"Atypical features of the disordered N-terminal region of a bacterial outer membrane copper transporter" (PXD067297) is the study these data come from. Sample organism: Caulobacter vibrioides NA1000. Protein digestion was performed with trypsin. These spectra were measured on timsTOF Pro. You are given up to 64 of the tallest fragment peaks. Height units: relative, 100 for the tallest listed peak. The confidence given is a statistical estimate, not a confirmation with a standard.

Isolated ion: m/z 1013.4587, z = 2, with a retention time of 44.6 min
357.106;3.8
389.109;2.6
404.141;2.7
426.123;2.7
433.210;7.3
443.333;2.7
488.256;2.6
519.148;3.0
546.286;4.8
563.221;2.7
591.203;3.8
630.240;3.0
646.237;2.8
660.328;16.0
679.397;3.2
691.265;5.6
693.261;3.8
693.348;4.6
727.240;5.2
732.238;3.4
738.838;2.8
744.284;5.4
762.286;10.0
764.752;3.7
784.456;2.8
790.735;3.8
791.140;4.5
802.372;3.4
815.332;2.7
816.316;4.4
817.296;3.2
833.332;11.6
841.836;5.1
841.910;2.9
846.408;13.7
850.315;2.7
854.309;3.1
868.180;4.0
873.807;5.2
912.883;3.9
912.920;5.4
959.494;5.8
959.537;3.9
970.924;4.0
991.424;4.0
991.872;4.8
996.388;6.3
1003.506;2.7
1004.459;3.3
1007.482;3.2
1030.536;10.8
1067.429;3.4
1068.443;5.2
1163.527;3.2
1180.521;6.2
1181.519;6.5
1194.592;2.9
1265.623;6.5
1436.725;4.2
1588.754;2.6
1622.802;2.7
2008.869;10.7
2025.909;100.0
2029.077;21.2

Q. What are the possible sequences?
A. SNSDGETAAYALWNLEER 99%

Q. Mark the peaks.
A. y3 433.210 | y4 546.286 | y5 660.328 | y6 846.408 | y7 959.494 | y8 1030.536 | y12 1436.725 | y14 1622.802 | y16++ 912.920 | b4 404.141 | b7 691.265 | b8 762.286 | b9 833.332 | b10 996.388 | b11 1067.429 | b12 1180.521 | b8-H2O 744.284 | b9-H2O 815.332 | b9-NH3 816.316 | precursor-H2O++ 1004.459 | precursor 2025.909 | b12 isotope 1181.519